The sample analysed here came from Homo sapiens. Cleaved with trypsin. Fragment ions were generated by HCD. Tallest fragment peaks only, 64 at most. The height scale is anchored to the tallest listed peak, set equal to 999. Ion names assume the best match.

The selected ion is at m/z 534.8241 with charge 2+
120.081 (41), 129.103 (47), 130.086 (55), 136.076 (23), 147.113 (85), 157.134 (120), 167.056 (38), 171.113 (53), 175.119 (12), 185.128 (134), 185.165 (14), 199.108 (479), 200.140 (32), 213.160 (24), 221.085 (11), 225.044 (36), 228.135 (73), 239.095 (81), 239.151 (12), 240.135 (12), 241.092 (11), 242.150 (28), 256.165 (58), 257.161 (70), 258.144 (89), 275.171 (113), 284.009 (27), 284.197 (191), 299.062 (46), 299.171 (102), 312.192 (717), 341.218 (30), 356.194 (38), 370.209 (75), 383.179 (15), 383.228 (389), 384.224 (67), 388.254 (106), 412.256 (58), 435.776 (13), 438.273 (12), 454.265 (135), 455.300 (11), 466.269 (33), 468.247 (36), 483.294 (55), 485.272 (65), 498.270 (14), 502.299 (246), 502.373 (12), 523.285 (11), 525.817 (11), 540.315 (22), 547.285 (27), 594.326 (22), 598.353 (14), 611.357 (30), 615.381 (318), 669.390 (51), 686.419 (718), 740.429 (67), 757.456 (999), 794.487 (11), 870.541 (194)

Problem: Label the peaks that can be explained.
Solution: 147.113 (y1 +K) | 275.171 (y2 +Q) | 388.254 (y3 +L) | 502.299 (y4 +N) | 615.381 (y5 +I) | 686.419 (y6 +A) | 757.456 (y7 +A) | 870.541 (y8 +L) | 435.776 (y8 2+) | 199.108 (b2 +(+42.01)-GV) | 312.192 (b3 +L) | 383.228 (b4 +A) | 454.265 (b5 +A) | 129.103 (y1-H2O) | 130.086 (y1-NH3) | 257.161 (y2-H2O) | 258.144 (y2-NH3) | 485.272 (y4-NH3) | 598.353 (y5-NH3) | 669.390 (y6-NH3) | 740.429 (y7-NH3) | 171.113 (a2) | 284.197 (a3) | 525.817 (prec-H2O 2+) | 157.134 (internal LA-CO) | 185.128 (internal LA) | 185.165 (internal VL-CO) | 200.140 (internal IN-CO) | 213.160 (internal VL) | 228.135 (internal IN) | 242.150 (internal LQ) | 256.165 (internal LAA) | 299.171 (internal AIN) | 341.218 (internal INL) | 356.194 (internal NLQ) | 370.209 (internal AAIN) | 412.256 (internal AINL)

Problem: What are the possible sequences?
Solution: (+42.01)-GVLAAINLQK [0.99]